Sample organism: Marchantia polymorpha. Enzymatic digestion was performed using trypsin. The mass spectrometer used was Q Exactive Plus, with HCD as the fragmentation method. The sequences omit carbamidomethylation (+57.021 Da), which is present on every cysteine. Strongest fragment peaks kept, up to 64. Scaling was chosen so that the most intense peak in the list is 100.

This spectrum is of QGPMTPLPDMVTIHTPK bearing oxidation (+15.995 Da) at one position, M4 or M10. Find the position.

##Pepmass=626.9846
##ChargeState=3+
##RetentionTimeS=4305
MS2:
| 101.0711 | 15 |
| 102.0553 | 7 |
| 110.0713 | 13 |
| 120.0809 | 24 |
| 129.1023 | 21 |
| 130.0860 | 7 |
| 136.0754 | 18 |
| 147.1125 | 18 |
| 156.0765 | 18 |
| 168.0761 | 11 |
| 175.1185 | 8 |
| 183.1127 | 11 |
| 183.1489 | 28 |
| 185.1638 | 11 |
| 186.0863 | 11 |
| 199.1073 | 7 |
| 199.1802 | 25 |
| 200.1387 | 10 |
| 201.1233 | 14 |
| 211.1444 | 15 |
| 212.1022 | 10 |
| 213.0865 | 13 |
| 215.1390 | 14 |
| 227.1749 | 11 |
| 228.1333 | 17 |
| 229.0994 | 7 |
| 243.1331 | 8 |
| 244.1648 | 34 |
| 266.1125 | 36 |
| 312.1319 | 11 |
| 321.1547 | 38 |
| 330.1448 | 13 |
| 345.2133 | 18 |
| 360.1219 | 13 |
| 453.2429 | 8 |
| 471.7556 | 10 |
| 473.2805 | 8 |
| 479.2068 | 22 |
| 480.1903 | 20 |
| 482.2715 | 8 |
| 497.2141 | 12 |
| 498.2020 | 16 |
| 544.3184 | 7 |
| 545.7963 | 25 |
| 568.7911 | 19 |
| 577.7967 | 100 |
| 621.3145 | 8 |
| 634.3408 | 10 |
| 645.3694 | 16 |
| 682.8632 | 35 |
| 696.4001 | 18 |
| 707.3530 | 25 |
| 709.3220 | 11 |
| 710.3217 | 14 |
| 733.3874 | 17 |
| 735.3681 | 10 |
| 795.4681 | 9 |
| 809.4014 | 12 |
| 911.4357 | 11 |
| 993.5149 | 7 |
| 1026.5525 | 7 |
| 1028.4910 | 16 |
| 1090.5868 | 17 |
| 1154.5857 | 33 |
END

It sits on M10: QGPMTPLPDM[Oxidation]VTIHTPK. The signal assigned to y10++ at 577.7967, y12++ at 682.8632 and y10+ at 1154.5857 is compatible with M10 and not with M4.

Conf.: almost certain
Fragment ions:
  101.0711 a1+
  110.0713 imm H
  129.1023 y1-H2O+
  130.0860 y1-NH3+
  147.1125 y1+
  168.0761 b2-H2O+
  183.1127 int VT-H2O
  183.1489 int PL-CO
  186.0863 b2+
  199.1073 int TP
  201.1233 int VT
  211.1444 int PL
  213.0865 int PD
  215.1390 int TI
  229.0994 int PM
  244.1648 y2+
  266.1125 b3-NH3+
  330.1448 int PMT
  345.2133 y3+
  360.1219 int PDM[Oxidation]
  453.2429 int TIHT
  471.7556 y8++
  482.2715 y4+
  497.2141 b5-H2O+
  498.2020 b5-NH3+
  545.7963 y10-CH4SO++
  568.7911 y10-H2O++
  577.7967 y10++
  621.3145 precursor-NH3+++
  634.3408 y11++
  682.8632 y12++
  696.4001 y6+
  707.3530 b7-H2O+
  733.3874 y13++
  795.4681 y7+
  1090.5868 y10-CH4SO+
  1154.5857 y10+